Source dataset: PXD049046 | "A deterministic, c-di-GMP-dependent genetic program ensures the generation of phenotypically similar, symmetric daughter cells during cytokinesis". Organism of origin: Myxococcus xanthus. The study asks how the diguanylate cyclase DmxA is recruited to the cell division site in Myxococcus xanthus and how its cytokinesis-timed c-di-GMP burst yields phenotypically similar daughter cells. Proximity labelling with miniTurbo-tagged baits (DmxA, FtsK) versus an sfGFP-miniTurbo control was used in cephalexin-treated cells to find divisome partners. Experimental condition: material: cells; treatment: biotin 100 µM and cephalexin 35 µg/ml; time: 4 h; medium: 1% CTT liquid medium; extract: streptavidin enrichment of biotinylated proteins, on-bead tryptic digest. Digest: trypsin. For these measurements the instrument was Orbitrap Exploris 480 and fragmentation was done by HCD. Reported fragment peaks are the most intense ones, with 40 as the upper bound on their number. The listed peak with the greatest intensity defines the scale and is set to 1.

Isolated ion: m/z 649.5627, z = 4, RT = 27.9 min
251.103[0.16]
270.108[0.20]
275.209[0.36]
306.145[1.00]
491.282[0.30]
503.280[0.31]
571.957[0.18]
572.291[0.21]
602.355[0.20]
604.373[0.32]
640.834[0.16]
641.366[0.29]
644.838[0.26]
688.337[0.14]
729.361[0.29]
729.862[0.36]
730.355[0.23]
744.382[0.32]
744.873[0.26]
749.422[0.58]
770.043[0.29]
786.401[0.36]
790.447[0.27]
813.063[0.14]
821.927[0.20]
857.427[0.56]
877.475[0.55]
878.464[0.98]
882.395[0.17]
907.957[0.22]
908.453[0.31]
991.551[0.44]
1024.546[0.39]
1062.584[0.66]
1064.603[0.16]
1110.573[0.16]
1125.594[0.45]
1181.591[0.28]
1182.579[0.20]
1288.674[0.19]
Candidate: GTEDYSKTPEGAAYTFSWLTDKK (99%)
Modified residues: none
Formula: C117H171N27O40
Calculated monoisotopic mass: 2594.2177 Da
Precursor error: +1.6 ppm
Share of listed intensity explained: 51%
Backbone bonds with an ion: 13 of 22
Measured neutral mass: 2594.222 Da
Assignments: 306.145 int. AAY, 857.427 y15++, 877.475 y7, 1125.594 y9, 1024.546 y8, 275.209 y2, 604.373 y5, 744.382 y13++, 908.453 y16++ M+1, 491.282 y4, 770.043 y20+++, 790.447 y6, 644.838 y10++, 907.957 y16++, 572.291 y15+++ M+1, 270.108 b3-H2O, 1288.674 y10, 571.957 y15+++, 882.395 b8, 813.063 y21+++